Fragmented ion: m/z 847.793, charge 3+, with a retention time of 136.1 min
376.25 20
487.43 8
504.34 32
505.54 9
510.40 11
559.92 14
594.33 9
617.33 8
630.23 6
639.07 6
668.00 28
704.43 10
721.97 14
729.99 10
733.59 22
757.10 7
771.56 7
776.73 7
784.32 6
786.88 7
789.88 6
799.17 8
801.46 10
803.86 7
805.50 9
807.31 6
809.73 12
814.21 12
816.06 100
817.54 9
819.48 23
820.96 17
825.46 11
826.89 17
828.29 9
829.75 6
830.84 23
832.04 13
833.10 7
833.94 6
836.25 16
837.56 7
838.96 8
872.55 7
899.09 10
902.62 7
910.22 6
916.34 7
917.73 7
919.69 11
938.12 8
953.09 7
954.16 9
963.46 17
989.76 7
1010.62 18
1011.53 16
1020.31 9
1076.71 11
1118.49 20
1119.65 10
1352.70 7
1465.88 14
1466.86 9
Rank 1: (+229.16)-DADVQNFVSFISK(+42.01)DSIQK(+229.16), very high
Mods: a TMT 6/10/11-plex tag on the N-terminus, acetylation on K13 and a TMT 6/10/11-plex tag on K18 | Share of listed intensity explained: 42% | Cleavages seen: 11 of 17 | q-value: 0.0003 | Protein's organism: Homo sapiens
Fragment assignments: y1 376.25 | y2 504.34 | y2 M+1 505.54 | b7++ 510.40 | b8++ 559.92 | b9-H2O++ 594.33 | y3 617.33 | b4 630.23 | b10-H2O++ 668.00 | y4 704.43 | b11++ 733.59 | y5-H2O 801.46 | y5 819.48 | b6 872.55 | b14++ 919.69 | b15-H2O++ 954.16 | b15++ 963.46 | b16-H2O++ 1010.62 | y7 1076.71 | b8 1118.49 | b8 M+1 1119.65 | b10 1352.70 | b11 1465.88 | b11 M+1 1466.86

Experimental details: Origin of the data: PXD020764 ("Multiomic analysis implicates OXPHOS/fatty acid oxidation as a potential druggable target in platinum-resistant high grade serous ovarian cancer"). Species sampled: Homo sapiens. Sample details: material: cells; health: high grade serous ovarian cancer; extract: acetyl-lysine peptide enrichment (acetylome); multiplexed conditions: cell line pairs (platinum-sensitive and resistant), carboplatin 8 h, 24 h or vehicle, plus bridge channel. The proteins were cleaved with trypsin. MS2 spectra: CID, acquired on Orbitrap Fusion. Low-resolution MS/MS; allow 0.5 m/z on fragment masses.